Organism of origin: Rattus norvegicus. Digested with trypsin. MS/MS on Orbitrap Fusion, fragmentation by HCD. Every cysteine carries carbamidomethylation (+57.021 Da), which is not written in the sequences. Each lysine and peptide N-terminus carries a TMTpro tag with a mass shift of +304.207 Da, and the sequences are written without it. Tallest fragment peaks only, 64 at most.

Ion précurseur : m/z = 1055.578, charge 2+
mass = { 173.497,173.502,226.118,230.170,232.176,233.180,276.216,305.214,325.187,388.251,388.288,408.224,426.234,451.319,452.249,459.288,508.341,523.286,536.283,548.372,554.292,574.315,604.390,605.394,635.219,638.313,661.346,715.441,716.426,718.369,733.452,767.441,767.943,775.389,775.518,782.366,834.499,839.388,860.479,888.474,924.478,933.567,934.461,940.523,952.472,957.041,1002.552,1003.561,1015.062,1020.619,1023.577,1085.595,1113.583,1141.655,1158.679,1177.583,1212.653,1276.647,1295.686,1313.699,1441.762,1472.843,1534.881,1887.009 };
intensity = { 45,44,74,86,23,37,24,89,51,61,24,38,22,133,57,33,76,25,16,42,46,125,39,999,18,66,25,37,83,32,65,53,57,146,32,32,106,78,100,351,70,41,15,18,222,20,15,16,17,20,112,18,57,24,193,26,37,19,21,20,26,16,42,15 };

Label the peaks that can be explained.
451.319 y1 +K, 508.341 y2 +G, 605.394 y3 +P, 733.452 y4 +Q, 834.499 y5 +T, 933.567 y6 +V, 1158.679 y8 +PQ, 1472.843 y12, 452.249 b1 +M(ox), 523.286 b2 +A, 638.313 b3 +D, 782.366 b5 +SG, 839.388 b6 +G, 952.472 b7 +L, 1177.583 b9 +PQ, 1276.647 b10 +V, 715.441 y4-H2O, 716.426 y4-NH3, 1141.655 y8-NH3, 459.288 b2-CH4SO, 574.315 b3-CH4SO, 661.346 b4-CH4SO, 718.369 b5-CH4SO, 775.389 b6-CH4SO, 888.474 b7-CH4SO, 934.461 b7-H2O, 1113.583 b9-CH4SO, 1212.653 b10-CH4SO, 1313.699 b11-CH4SO, 1441.762 b12-CH4SO, 924.478 a7, 1023.577 p-CH4SO++, 226.118 internal PQ, 325.187 internal PQV, 426.234 internal PQVT, 554.292 internal PQVTQ, 305.214 cleaved tag

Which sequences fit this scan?
M(ox)ADSGGLPQVTQPGK
Chance of being right: 99%

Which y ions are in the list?
y1, y2, y3, y4, y5, y6, y8 and y12.